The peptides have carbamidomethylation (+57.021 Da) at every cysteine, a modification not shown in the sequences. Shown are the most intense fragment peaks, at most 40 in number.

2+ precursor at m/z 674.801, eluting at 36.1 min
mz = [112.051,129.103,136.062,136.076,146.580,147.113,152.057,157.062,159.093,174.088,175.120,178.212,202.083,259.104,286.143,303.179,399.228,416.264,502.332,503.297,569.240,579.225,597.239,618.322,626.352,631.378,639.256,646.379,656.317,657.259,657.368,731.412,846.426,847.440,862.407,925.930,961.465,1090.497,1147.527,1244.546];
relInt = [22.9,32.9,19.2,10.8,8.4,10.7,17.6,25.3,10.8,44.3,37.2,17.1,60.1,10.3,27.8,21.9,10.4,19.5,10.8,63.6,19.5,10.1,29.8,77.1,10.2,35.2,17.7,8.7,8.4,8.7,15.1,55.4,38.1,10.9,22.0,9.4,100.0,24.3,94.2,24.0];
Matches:
* NSGEDDLDSLQR (0.99)
Mods: none
Molecular formula: C52H85N17O25
Backbone bonds with an ion: 10 of 11
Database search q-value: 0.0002
Source protein: Rho GTPase-activating protein 25 (Arhgap25, Q8BYW1)
Protein positions: 545-556
Precursor neutral mass: 1347.587 Da
Residues whose order the peaks leave open: N1-S2
Labelled peaks: 174.088 = a2; 175.120 = y1; 202.083 = b2; 259.104 = b3; 303.179 = y2; 416.264 = y3; 503.297 = y4; 618.322 = y5; 731.412 = y6; 846.426 = y7; 961.465 = y8; 1090.497 = y9; 1147.527 = y10

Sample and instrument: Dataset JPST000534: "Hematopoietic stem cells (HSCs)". The sample was obtained from Mus musculus. The study separates dormant and active mouse hematopoietic stem cells using a G0 marker and examines how basal cytoplasmic calcium regulates dormancy. Proteomic runs of hematopoietic stem cells were acquired. Protease: trypsin. Spectrometer: Orbitrap Fusion Lumos.